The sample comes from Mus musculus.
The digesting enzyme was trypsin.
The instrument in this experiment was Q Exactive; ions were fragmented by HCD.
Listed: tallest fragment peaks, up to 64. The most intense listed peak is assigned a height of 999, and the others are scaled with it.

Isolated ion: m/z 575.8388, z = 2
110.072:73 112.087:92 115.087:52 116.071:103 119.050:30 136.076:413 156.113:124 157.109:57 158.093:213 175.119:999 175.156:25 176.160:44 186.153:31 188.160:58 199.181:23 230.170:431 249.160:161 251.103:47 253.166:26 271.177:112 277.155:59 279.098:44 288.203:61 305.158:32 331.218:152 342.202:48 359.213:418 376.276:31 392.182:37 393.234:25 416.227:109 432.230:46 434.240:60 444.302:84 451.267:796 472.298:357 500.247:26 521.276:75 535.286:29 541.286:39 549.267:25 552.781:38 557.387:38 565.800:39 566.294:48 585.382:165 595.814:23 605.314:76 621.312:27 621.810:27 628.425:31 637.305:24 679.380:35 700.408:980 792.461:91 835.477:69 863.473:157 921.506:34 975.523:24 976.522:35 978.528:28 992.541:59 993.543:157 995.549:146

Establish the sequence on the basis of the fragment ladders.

Converting the precursor at m/z 575.8388 (2+) to neutral mass gives 1149.663 Da.

y-ion series, C-terminus onward, starting at 19.018 (water plus a proton):
y1 175.119: +156.101 = R
y2 288.203: +113.084 = L/I
y3 451.267: +163.064 = Y
y4 566.294: +115.027 = D
y5 679.380: +113.086 = L/I
y6 792.461: +113.081 = L/I
Final y -> MH+: 358.21 = E with the terminal +229.16

In the b series, reading runs from the N-terminus and begins at a proton (1.007):
b1 359.213: +358.206 = E with the terminal +229.16
b2 472.298: +113.085 = L/I
b3 585.382: +113.084 = L/I
b4 700.408: +115.026 = D
b5 863.473: +163.065 = Y
MH+ less water exceeds the last b ion by 269.19, corresponding to a gap that may be L/I + R (this step gives no order)

Peptide match (tmt)-ELIDYLR; calc. mass 1149.660 Da. These steps cannot tell L from I.

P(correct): 99%
Ion assignments: 175.119 = y1+; 288.203 = y2+; 451.267 = y3+; 566.294 = y4+; 679.380 = y5+; 792.461 = y6+; 359.213 = b1+; 472.298 = b2+; 585.382 = b3+; 700.408 = b4+; 863.473 = b5+; 157.109 = y1-H2O+; 158.093 = y1-NH3+; 271.177 = y2-NH3+; 434.240 = y3-NH3+; 549.267 = y4-NH3+; 331.218 = a1+; 444.302 = a2+; 557.387 = a3+; 835.477 = a5+; 249.160 = internal YL-CO; 251.103 = internal DY-CO; 277.155 = internal YL; 279.098 = internal DY; 342.202 = internal LID; 392.182 = internal IDY; 112.087 = immonium R-NH3; 136.076 = immonium Y; 230.170 = tag ion